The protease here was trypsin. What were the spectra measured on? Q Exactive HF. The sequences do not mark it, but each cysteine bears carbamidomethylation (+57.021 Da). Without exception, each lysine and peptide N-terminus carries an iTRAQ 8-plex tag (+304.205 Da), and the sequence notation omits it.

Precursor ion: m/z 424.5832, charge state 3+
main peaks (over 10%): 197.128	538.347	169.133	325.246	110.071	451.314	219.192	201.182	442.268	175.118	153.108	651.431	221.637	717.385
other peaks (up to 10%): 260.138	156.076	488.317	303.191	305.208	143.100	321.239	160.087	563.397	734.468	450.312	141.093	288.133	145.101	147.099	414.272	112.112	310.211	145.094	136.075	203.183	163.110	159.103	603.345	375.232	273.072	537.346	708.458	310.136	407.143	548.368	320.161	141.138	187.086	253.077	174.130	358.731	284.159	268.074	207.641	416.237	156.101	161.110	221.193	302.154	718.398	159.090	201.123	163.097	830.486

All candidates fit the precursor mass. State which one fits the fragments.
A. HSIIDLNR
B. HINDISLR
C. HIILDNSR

Choose B, HINDISLR. Tally of matched b and y ions: 4 for A, 8 for B and 5 for C.

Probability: 99%
What each peak is:
110.071 immonium H
175.118 y(1)
221.637 b(1)²⁺
375.232 y(3)
414.272 a(1)
442.268 b(1)
488.317 y(4)
537.346 b(2)-H2O
603.345 y(5)
717.385 y(6)
830.486 y(7)